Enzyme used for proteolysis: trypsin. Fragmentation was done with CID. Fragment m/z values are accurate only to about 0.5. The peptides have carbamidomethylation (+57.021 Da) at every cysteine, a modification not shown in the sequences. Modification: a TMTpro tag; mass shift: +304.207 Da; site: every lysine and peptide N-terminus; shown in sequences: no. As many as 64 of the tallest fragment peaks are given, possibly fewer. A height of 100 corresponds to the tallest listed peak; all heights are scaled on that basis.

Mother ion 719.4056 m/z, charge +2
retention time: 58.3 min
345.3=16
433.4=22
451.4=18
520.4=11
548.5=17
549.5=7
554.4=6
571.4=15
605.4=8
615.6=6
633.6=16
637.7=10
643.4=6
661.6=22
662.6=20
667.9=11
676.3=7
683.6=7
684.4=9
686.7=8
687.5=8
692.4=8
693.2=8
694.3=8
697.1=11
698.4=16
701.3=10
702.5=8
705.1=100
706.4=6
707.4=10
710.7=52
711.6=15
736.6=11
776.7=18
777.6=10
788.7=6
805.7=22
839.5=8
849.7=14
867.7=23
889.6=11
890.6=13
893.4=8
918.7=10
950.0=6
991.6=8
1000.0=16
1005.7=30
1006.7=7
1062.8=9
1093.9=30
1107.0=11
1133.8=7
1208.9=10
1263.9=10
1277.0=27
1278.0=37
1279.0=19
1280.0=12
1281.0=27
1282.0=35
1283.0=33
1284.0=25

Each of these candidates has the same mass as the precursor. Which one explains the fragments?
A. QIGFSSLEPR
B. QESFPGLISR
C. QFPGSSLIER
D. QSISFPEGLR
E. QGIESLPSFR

It's D: QSISFPEGLR. Compare the matched b and y ions: 3 for A, 4 for B, 3 for C, 11 for D and 4 for E.

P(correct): 98%
Ion assignments:
y3 345.3
b1 433.4
b2 520.4
y5-NH3 554.4
y5 571.4
b3-H2O 615.6
b3 633.6
prec-H2O²⁺ 710.7
y7-NH3 788.7
y7 805.7
b5-H2O 849.7
b5 867.7
y8 918.7
y9 1005.7
y9 M+1 1006.7
b7 1093.9
b8-NH3 1133.8
b9 1263.9